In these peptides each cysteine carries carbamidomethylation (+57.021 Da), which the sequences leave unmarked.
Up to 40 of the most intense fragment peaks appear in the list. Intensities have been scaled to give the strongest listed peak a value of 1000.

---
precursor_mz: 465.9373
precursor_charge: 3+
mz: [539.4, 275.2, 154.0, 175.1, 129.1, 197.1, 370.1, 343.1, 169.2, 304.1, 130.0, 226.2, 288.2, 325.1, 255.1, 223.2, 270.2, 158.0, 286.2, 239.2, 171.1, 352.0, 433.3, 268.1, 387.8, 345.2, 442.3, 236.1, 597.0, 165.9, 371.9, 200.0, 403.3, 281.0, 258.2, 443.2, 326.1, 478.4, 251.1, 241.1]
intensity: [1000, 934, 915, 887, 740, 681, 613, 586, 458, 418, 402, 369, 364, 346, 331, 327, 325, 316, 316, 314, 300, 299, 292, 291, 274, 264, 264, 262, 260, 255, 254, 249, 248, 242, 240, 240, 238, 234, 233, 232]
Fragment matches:
m/z 175.1: y_1+
m/z 343.1: y_3+
m/z 442.3: y_4+
m/z 539.4: y_5+
m/z 226.2: b_2+
m/z 325.1: b_3+ or y_3-H2O+
m/z 352.0: b_10+++ or y_10-H2O+++
Rank 1: KPVKSETSPVAPR
Estimated confidence: secure, 99%
Lower-ranked matches: none in contention
Molecular formula: C61H106N18O19
Calculated monoisotopic mass: 1394.7882 Da
Error: +1.4 ppm
Share of listed intensity explained: 24%
Protein match: Rap guanine nucleotide exchange factor 2 (Rapgef2, F1M386)
Protein positions: 1015-1027
Protein's organism: Rattus norvegicus
Neutral mass: 1394.790 Da

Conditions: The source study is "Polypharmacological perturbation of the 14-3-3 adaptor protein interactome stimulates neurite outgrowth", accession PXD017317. Sample from Rattus norvegicus. The enzyme used for digestion was trypsin. Acquisition was done on Orbitrap Fusion. The fragment scans are low resolution (about ±0.5 m/z).